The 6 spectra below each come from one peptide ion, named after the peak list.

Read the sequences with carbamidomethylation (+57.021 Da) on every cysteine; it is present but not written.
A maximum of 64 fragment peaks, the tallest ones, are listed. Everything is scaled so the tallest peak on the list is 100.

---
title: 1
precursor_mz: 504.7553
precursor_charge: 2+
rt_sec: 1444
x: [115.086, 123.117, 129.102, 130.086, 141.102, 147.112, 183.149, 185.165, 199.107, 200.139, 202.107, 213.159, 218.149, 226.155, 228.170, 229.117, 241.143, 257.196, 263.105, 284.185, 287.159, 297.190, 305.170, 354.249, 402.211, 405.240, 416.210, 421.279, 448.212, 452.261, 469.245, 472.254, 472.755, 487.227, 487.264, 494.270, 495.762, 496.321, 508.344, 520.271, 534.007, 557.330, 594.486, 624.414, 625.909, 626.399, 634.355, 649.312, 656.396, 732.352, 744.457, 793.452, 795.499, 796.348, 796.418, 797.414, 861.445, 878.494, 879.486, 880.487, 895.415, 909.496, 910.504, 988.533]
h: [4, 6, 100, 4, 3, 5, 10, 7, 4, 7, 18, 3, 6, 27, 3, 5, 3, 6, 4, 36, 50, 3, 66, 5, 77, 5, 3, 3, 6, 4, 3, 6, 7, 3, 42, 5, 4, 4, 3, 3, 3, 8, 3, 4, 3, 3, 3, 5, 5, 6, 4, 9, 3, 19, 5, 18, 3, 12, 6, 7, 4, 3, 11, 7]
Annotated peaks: 147.11 is y1, 520.27 is y5, 649.31 is y6, 796.35 is y7, 895.42 is y8, 448.21 is y8^2, 213.16 is b2, 129.10 is y1-H2O, 130.09 is y1-NH3, 732.35 is y7-CH4SO, 416.21 is y8-CH4SO^2, 185.17 is a2, 472.76 is precursor-CH4SO^2
Interpretation: IVM[Oxidation]ETGNTK
Conf.: 90%
Runners-up: -
Modified residues: oxidation on M3 | Formula: C41H73N11O16S | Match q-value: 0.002 | Protein: Pleiotropic regulator 1 (PLRG1, O43660) | Protein positions: 165-173

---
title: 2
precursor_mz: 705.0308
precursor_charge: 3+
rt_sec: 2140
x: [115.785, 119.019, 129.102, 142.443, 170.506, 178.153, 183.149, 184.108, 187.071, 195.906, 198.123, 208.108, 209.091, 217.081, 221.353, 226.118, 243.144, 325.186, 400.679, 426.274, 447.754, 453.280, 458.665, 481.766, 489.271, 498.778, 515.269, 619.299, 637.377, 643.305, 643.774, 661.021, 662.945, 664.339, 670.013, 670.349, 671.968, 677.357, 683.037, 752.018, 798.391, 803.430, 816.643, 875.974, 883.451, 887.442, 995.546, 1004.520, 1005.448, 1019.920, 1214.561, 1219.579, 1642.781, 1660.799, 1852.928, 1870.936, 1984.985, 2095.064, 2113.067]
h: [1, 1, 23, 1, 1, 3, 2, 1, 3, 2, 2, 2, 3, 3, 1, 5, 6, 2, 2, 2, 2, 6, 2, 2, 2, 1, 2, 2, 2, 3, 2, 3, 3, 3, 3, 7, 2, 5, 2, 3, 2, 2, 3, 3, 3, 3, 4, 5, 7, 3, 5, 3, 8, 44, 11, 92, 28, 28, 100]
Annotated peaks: 619.30 is y6, 1005.45 is y9, 1219.58 is y11, 1660.80 is y15, 887.44 is y16^2, 1870.94 is y17, 1984.99 is y18, 243.14 is b2, 453.28 is b4, 447.75 is b8^2, 995.55 is b9, 875.97 is b15^2, 1004.52 is b18^2, 217.08 is y2-H2O, 1642.78 is y15-H2O, 1852.93 is y17-H2O, 226.12 is b2-NH3, 489.27 is b9-H2O^2, 803.43 is b14-NH3^2, 2113.07 is precursor, 187.07 is internal GE, 325.19 is internal NPL, 426.27 is internal LPSK
Interpretation: KNPLPSKETIEQEKQAGES
Conf.: 99%
Runners-up: -
Modified residues: none | Formula: C89H149N25O34 | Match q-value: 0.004 | Protein: Thymosin beta-4 (TMSB4X, P62328) | Protein positions: 26-44

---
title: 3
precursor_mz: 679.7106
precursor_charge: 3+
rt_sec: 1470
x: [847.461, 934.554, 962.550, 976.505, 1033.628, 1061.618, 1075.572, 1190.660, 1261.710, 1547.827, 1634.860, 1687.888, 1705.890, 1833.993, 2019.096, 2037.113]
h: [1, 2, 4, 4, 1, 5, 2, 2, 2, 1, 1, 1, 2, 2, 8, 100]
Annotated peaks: 847.46 is y10, 976.51 is y11, 1075.57 is y12, 962.55 is b9, 1061.62 is b10, 1190.66 is b11, 1547.83 is b16, 1634.86 is b17, 1705.89 is b18, 1833.99 is b19, 1687.89 is b18-H2O, 934.55 is a9, 1033.63 is a10, 2037.11 is precursor
Interpretation: RIKPAATSHVEGSGGVSAKGK
Conf.: 90%
Runners-up: -
Modified residues: none | Formula: C86H149N29O28 | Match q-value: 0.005 | Protein: Zinc finger protein 512 (ZNF512, Q96ME7) | Protein positions: 82-102

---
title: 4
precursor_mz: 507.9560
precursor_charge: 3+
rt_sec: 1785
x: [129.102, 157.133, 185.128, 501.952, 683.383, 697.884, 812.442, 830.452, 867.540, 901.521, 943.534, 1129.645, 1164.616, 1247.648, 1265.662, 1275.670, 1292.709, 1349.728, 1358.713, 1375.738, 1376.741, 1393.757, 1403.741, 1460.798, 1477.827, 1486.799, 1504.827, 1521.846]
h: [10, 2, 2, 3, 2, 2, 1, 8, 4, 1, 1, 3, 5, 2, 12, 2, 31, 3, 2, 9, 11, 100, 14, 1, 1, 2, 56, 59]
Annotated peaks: 1129.65 is y9, 1292.71 is y10, 1393.76 is y11, 1375.74 is b11, 129.10 is y1-H2O, 1275.67 is y10-NH3, 1376.74 is y11-NH3, 1358.71 is b11-NH3, 501.95 is precursor-H2O^3, 1521.85 is precursor
Interpretation: KTYVTPRRPFEK
Conf.: 90%
Runners-up: -
Modified residues: none | Formula: C70H112N20O18 | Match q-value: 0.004 | Protein: Small ribosomal subunit protein uS4 (RPS9, P46781) | Protein positions: 11-22

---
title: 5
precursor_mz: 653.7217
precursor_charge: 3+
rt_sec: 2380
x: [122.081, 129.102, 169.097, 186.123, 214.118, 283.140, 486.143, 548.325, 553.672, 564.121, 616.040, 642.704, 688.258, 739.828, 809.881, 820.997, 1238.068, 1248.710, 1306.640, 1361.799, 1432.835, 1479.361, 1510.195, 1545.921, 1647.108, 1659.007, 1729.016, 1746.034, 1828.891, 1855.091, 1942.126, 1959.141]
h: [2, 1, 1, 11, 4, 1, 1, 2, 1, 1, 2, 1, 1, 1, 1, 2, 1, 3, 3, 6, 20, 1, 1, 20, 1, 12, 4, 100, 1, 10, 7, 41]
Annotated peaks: 1248.71 is y10, 1361.80 is y11, 1432.84 is y12, 1545.92 is y13, 1659.01 is y14, 553.67 is y14^3, 1746.03 is y15, 214.12 is b2, 821.00 is y14-H2O^2, 1729.02 is y15-NH3, 283.14 is b3-H2O, 186.12 is a2, 1959.14 is precursor
Interpretation: NVSLLALYKGKKERPRS
Conf.: 90%
Runners-up: -
Modified residues: none | Formula: C87H151N27O24 | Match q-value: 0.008 | Protein: Small ribosomal subunit protein uS12 (RPS23, P62266) | Protein positions: 127-143

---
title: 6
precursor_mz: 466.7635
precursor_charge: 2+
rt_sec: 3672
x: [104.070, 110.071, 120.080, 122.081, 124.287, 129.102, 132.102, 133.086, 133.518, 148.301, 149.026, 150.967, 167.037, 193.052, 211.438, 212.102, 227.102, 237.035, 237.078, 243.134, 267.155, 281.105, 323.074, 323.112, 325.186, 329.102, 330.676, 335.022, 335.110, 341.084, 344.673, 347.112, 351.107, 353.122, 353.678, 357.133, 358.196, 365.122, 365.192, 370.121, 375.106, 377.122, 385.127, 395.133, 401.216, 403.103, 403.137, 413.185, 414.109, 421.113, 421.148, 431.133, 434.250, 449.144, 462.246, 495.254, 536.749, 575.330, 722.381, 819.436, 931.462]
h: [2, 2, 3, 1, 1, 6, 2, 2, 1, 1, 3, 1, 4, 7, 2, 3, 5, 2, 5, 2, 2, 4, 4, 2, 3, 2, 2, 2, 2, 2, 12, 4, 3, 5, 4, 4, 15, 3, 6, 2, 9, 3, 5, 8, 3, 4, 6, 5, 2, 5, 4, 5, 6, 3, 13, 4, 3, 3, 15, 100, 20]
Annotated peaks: 132.10 is y1, 358.20 is y3, 495.25 is y4, 722.38 is y6, 819.44 is y7, 325.19 is b3, 575.33 is b5, 401.22 is b7^2, 243.13 is y2-H2O, 212.10 is internal PN, 227.10 is internal PE, 365.19 is internal NIH, 462.25 is internal PNIH, 110.07 is Imm-H
Interpretation: LPNIHPEL
Conf.: 90%
Runners-up: -
Modified residues: none | Formula: C43H69N11O12 | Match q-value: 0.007 | Protein: Core histone macro-H2A.1 (MACROH2A1, O75367) | Protein positions: 106-113

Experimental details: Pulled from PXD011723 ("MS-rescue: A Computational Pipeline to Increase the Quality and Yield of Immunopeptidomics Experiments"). The sample was obtained from Homo sapiens. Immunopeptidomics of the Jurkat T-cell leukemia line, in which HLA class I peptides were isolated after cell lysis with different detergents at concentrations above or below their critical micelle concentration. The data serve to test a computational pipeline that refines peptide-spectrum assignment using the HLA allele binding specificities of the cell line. Detergent lysis, W6/32 anti-HLA class I immunoprecipitation, acid elution, reversed-phase prefractionation pooled into two fractions (odd/even), nano-UPLC-MS/MS on Orbitrap Fusion Lumos, unspecific cleavage, label-free. The samples were not digested with a protease. Spectrometer: Orbitrap Fusion Lumos.